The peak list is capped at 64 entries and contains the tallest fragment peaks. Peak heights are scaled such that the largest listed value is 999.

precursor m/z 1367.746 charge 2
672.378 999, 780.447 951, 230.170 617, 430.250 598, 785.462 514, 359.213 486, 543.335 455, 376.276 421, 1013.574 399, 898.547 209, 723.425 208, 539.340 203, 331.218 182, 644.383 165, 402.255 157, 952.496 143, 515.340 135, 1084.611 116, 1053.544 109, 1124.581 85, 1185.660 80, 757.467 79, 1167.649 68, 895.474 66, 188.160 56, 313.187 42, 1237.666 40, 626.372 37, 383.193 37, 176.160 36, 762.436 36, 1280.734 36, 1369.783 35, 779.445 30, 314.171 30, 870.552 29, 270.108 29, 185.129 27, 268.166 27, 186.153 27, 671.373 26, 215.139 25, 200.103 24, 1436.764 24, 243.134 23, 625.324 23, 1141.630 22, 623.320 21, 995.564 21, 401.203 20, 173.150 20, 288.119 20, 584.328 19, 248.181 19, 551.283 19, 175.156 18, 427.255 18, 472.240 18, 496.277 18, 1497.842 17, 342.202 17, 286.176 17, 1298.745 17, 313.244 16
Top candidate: (+229.16)-EALELLDATLAQLATGDGPSYK(+229.16) (confidence 99%)
Modifications: a TMT 6/10/11-plex tag on the N-terminus and a TMT 6/10/11-plex tag on K22
Source protein: Cystatin-like protein (Cys, P23779)
Residues: 41-62
Organism: Drosophila melanogaster
Order not shown by the fragments: none
Assignments: b4 = 672.378, y5 = 780.447, tag ion = 230.170, b2 = 430.250, b5 = 785.462, b1 = 359.213, b3 = 543.335, y1 = 376.276, b7 = 1013.574, b6 = 898.547, y4 = 723.425, y2 = 539.340, a1 = 331.218, a4 = 644.383, a2 = 402.255, y7 = 952.496, a3 = 515.340, b8 = 1084.611, y8 = 1053.544, y9 = 1124.581, b9 = 1185.660, a5 = 757.467, b9-H2O = 1167.649, y6 = 895.474, int LAQ = 313.187, y10 = 1237.666, y3 = 626.372, y5-H2O = 762.436, b10-H2O = 1280.734, b11 = 1369.783, int ALE = 314.171, a6 = 870.552, int DGP = 270.108, int AL = 185.129, int ATL-H2O = 268.166, int TL = 215.139, int AQ = 200.103, y12 = 1436.764, int LE = 243.134, b7-H2O = 995.564, int LDAT = 401.203, int DAT = 288.119, int ALEL = 427.255, b12 = 1497.842, int LLD = 342.202, int ATL = 286.176, b10 = 1298.745

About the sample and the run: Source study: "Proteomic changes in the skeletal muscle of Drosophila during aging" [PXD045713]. The sample comes from Drosophila melanogaster. Experimental condition: run type: fraction series; strain: w1118; material: thorax (skeletal muscle), male; mixed conditions: age 1 week and 8 weeks; fraction: 2. The peptides result from digestion with trypsin. The fragmentation method was HCD, and the measurements were made on Orbitrap Fusion.